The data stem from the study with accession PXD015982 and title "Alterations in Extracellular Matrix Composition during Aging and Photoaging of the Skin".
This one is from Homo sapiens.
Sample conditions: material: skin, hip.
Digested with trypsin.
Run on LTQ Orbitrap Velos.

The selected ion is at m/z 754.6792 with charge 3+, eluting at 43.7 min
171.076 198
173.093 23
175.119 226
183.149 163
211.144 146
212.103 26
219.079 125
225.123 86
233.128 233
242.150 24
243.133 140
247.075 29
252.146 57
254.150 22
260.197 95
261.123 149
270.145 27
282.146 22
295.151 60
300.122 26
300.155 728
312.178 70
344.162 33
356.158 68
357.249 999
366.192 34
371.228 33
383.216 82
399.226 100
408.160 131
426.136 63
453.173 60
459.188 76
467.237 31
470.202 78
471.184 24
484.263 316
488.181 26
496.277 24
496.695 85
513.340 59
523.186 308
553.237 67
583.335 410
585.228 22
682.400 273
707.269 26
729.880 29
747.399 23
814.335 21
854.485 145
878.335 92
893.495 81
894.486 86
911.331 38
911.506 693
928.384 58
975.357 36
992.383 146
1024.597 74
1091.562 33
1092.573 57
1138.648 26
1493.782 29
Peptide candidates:
* DMPYM[Oxidation]DPSGNNLGTAVVTAHR (prob. 0.75)
* DM[Oxidation]PYMDPSGNNLGTAVVTAHR (prob. 0.25)
Protein match: Collagen alpha-1(VII) chain (COL7A1, Q02388); Organism: Homo sapiens; Measured neutral mass: 2261.016 Da
Peak labels for the leading candidate: 175.119: y1 +R | 312.178: y2 +H | 383.216: y3 +A | 484.263: y4 +T | 583.335: y5 +V | 682.400: y6 +V | 854.485: y8 +TA | 911.506: y9 +G | 1024.597: y10 +L | 1493.782: y15 | 747.399: y15^2+ | 247.075: b2 +DM | 295.151: y2-NH3 | 366.192: y3-NH3 | 467.237: y4-NH3 | 893.495: y9-H2O | 894.486: y9-NH3 | 219.079: a2 | 356.158: int PSGN | 371.228: int TAVV | 408.160: int PYM[Oxidation] | 426.136: int YM[Oxidation]D | 470.202: int PSGNN | 523.186: int PYM[Oxidation]D | 707.269: int PYM[Oxidation]DPS